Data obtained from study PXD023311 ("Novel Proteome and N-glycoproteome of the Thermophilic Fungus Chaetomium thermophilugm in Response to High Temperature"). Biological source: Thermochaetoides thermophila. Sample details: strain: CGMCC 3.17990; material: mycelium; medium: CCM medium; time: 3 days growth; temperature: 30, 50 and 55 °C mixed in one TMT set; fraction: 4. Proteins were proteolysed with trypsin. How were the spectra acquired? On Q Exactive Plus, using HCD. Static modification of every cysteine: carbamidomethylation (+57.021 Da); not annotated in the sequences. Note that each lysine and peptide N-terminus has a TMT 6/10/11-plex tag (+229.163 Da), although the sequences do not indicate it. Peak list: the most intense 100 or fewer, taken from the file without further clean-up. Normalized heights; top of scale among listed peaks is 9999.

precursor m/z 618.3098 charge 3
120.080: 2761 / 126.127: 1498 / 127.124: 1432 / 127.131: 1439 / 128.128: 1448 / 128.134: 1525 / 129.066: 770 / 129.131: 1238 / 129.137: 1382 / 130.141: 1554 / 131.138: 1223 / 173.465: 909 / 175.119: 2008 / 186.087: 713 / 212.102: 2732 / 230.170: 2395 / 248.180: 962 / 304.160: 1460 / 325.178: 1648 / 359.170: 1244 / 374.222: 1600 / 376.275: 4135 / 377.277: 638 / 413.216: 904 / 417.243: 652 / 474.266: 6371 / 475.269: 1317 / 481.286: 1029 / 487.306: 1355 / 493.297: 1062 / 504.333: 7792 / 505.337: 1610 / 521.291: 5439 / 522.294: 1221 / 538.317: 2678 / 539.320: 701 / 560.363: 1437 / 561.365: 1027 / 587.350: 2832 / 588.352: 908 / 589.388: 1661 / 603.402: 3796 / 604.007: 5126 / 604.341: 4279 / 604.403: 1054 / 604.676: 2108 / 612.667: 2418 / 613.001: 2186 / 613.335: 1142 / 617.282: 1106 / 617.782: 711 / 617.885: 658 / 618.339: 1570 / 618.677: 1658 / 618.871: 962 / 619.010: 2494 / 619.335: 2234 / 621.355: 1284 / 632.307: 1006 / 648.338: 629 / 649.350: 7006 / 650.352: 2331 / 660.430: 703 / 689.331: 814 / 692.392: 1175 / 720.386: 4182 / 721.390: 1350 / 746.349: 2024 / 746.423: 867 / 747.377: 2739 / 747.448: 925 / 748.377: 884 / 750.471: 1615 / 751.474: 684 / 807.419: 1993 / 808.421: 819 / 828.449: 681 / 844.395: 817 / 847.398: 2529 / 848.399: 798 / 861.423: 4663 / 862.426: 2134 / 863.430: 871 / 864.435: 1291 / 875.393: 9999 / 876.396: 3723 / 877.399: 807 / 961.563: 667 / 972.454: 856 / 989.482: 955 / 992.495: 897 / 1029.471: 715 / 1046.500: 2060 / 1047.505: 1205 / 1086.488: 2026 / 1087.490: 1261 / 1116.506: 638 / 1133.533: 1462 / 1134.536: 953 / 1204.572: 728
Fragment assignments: 175.119 [y1]; 304.160 [y2]; 417.243 [y3]; 474.266 [y4]; 587.350 [y5]; 747.377 [y6]; 861.423 [y7]; 989.482 [y8]; 1046.500 [y9]; 1133.533 [y10]; 1204.572 [y11]; 374.222 [b2]; 521.291 [b3]; 649.350 [b4]; 720.386 [b5]; 807.419 [b6]; 864.435 [b7]; 992.495 [b8]; 844.395 [y7-NH3]; 972.454 [y8-NH3]; 1029.471 [y9-NH3]; 1116.506 [y10-NH3]; 493.297 [a3]; 621.355 [a4]; 692.392 [a5]; 186.087 [internal GQ]; 120.080 [immonium F]; 230.170 [whole tag]; 126.127 [reporter]; 127.124 [reporter]; 127.131 [reporter]; 128.128 [reporter]; 128.134 [reporter]; 129.131 [reporter]; 129.137 [reporter]; 130.141 [reporter]; 131.138 [reporter]; 475.269 [y4 isotope]; 522.294 [b3 isotope]; 588.352 [y5 isotope]; 650.352 [b4 isotope]; 721.390 [b5 isotope]; 748.377 [y6 isotope]; 808.421 [b6 isotope]; 862.426 [y7 isotope]; 863.430 [y7 2nd isotope]; 1047.505 [y9 isotope]; 1134.536 [y10 isotope]
Top candidate: GSFQASGQNCIGIER - firm, 99%
Mods: only the fixed ones
Elemental formula: C74[13C]4H126N23[15N]O26S
Theoretical neutral mass: 1851.9100 Da
Intensity explained: 47%
Protein match: aldehyde dehydrogenase (NAD(+)) (CTHT_0012800, G0S195)
Protein positions: 348-362
Protein's organism: Chaetomium thermophilum
Observed mass: 1851.908 Da